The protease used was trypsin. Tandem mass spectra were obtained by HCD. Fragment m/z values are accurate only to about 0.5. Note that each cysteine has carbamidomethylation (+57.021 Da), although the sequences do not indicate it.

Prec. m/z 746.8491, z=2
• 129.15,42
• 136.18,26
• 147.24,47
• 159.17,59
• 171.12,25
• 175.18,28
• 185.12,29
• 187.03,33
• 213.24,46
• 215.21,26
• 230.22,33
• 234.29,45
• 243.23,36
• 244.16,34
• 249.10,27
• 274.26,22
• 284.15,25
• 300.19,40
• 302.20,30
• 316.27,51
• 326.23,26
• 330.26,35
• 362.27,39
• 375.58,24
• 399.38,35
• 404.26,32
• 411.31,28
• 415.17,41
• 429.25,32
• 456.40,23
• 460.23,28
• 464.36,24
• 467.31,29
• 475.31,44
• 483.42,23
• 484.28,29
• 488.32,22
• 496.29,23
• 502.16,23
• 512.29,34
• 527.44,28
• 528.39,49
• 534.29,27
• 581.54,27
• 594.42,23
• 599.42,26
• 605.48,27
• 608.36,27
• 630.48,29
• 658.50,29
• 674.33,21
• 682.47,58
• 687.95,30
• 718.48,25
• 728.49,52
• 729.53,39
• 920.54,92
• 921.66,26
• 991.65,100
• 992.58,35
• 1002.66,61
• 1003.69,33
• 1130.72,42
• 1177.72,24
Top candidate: LSDWATNDDAGLSK
Match probability: 99%
Theoretical neutral mass: 1491.6842 Da
Mass error: -0.3 ppm
Protein match: Polyphosphate kinase-2-related domain-containing protein (DR_0132, Q9RY20)
Species: Deinococcus radiodurans
Fragment matches: 991.65 = y10 | 920.54 = y9 | 159.17 = immonium W | 316.27 = b3 | 147.24 = y1 | 234.29 = y2 | 475.31 = y5 | 129.15 = y1-H2O | 992.58 = y10 isotope | 404.26 = y4 | 484.28 = b4-H2O | 921.66 = y9 isotope | 1177.72 = y11 | 496.29 = y10^2+ | 674.33 = b6